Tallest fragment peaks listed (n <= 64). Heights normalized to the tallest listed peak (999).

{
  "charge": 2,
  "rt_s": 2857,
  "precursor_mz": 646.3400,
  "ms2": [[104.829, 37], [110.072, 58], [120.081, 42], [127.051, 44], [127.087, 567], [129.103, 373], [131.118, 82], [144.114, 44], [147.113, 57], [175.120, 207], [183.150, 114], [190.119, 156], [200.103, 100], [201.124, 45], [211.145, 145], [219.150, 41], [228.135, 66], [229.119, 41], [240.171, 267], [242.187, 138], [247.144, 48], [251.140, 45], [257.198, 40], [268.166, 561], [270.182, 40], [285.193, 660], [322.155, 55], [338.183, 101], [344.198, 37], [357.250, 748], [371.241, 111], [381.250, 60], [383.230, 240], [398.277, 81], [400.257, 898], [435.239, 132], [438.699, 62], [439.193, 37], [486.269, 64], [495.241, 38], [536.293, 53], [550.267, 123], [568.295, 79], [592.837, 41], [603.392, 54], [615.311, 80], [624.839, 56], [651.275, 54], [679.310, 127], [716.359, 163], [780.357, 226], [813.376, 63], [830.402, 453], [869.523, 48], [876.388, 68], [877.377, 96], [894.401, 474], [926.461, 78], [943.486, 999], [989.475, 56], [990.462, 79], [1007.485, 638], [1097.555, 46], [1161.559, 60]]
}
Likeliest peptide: IK[Carbamyl]LNTEDIM[Oxidation]R
Match confidence: strong, 85%
PTMs: carbamylation on K2 and oxidation on M9; Matched intensity: 53%; Backbone bonds with an ion: 8 of 9; Organism: Methanococcus maripaludis; Measured neutral mass: 1290.665 Da; Order taken from the database: I1-K2
Identified fragments: y1 = 175.120; a2 = 257.198; b2-NH3 = 268.166; b2 = 285.193; y2 = 322.155; y3-CH4SO = 371.241; b3-NH3 = 381.250; b3 = 398.277; y3 = 435.239; y7-H2O^2 = 438.699; y7-NH3^2 = 439.193; y4-CH4SO = 486.269; y8-H2O^2 = 495.241; y4 = 550.267; y5-CH4SO = 615.311; y5 = 679.310; y6-CH4SO = 716.359; y6 = 780.357; y7-CH4SO = 830.402; y7-H2O = 876.388; y7-NH3 = 877.377; y7 = 894.401; y8-CH4SO = 943.486; y8-H2O = 989.475; y8-NH3 = 990.462; y8 = 1007.485; y9-NH3 = 1161.559

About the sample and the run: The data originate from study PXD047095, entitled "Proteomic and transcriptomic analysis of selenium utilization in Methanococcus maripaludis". The sample originates from Methanococcus maripaludis. The sample: strain: JJ (DSM 2067); genome: CP026606; material: cells; medium: McSe medium. Protease for the digest: trypsin. Instrument: Q Exactive (fragmentation by HCD).